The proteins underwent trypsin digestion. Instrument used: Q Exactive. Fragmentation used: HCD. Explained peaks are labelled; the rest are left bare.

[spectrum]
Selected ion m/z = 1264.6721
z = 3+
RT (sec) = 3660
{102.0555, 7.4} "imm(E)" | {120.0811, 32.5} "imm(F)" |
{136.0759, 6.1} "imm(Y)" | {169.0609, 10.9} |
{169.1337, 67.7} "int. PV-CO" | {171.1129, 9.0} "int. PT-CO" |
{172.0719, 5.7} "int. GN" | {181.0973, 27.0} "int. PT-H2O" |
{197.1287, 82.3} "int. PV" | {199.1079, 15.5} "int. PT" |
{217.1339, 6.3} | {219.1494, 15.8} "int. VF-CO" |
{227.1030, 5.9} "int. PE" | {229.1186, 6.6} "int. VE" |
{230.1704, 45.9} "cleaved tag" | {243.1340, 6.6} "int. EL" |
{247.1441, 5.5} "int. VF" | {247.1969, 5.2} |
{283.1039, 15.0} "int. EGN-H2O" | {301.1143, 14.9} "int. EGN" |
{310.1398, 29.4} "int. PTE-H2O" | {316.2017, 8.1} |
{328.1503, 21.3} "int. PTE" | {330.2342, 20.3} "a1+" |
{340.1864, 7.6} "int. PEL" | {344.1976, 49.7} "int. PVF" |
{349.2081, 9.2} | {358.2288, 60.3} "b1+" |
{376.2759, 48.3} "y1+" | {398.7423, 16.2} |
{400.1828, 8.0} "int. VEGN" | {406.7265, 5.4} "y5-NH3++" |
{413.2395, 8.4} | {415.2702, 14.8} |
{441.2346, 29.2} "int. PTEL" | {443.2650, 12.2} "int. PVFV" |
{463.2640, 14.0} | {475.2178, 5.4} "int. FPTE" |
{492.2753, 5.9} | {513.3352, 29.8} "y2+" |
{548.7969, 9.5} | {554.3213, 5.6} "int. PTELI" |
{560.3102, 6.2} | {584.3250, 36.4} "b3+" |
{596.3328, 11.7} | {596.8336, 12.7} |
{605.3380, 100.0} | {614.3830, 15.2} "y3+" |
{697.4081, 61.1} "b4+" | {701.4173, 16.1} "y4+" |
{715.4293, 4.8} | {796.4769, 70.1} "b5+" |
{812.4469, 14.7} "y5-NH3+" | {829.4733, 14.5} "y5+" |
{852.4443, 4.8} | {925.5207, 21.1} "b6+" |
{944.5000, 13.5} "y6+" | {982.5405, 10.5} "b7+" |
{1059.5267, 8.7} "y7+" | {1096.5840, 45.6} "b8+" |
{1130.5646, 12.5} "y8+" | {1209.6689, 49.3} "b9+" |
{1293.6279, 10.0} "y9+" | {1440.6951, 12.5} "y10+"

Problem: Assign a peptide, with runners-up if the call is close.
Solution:
1. (tmt)-QPELVEGNLPVFVFPTELIFYADDQSTHK(tmt)	99%

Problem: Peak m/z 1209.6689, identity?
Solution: Assignment for m/z 1209.6689: b9+, i.e. the first 9 residues (QPELVEGNL), charge 1+.

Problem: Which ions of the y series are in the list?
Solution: y1, y2, y3, y4, y5, y6, y7, y8, y9 and y10.

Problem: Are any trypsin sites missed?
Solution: No missed sites.